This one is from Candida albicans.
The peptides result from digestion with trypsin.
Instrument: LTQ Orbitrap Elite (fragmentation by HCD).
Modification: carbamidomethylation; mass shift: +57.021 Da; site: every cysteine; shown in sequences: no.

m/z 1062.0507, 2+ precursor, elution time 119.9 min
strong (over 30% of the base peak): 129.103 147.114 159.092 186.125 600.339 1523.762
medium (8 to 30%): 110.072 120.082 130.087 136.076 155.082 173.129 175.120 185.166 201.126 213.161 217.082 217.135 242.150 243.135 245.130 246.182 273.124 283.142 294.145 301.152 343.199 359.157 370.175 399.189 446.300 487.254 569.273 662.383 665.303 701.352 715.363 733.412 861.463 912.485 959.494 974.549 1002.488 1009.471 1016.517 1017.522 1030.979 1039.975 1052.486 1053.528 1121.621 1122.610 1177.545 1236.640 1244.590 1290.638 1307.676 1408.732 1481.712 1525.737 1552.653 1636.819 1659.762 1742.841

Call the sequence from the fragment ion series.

Precursor m/z 1062.0507 at 2+ works out to 2122.087 Da neutral mass.

In the y series, reading runs from the C-terminus and begins at water plus a proton (19.018):
y1 147.114: +128.096 = K
y2 246.182: +99.068 = V
y4 446.300: +200.118 = a gap consistent with L/I + S, or T + V
y6 662.383: +216.083 = a gap consistent with D + T, or E + S
y7 733.412: +71.029 = A
y8 861.463: +128.051 = Q
y9 974.549: +113.086 = L/I
y10 1121.621: +147.072 = F
y11 1236.640: +115.019 = D
y12 1307.676: +71.036 = A
y13 1408.732: +101.056 = T
y14 1523.762: +115.030 = D
From the final y ion to the whole peptide (MH+): 599.33 = an unassigned stretch

We read the b series from the N-terminus, starting from a proton (1.007):
b? 359.157: +358.150 = an unassigned stretch
b? 487.254: +128.097 = K
b? 600.339: +113.085 = L/I
b? 715.363: +115.024 = D
b? 1002.488: +287.125 = a gap consistent with M + R, or T + W

The steps fix [gap 358.150]KLDTADFLQA[gap 216.083][gap 200.118]VK, where a mass stands for residues that they leave open. L is written for L/I.

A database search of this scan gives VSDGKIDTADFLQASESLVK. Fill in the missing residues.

358.150 Da is VSDG, whose residues add up to 358.149.
216.083 Da is SE, whose residues add up to 216.075.
200.118 Da is SL, whose residues add up to 200.116.
Peptide mass: 2122.079 Da (calculated).

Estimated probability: 99%
Fragment annotation:
- 147.114: y(1)
- 246.182: y(2)
- 446.300: y(4)
- 662.383: y(6)
- 733.412: y(7)
- 861.463: y(8)
- 974.549: y(9)
- 1121.621: y(10)
- 1236.640: y(11)
- 1307.676: y(12)
- 1408.732: y(13)
- 1523.762: y(14)
- 1636.819: y(15)
- 359.157: b(4)
- 487.254: b(5)
- 600.339: b(6)
- 715.363: b(7)
- 1002.488: b(10)
- 129.103: y(1)-H2O
- 130.087: y(1)-NH3
- 1290.638: y(12)-NH3
- 1659.762: b(16)-H2O
- 1053.528: precursor-NH3++
- 185.166: int(LV-CO)
- 186.125: int(GK)
- 213.161: int(LV)
- 217.082: int(DT)
- 242.150: int(LQ)
- 301.152: int(DGK)
- 120.082: imm(F)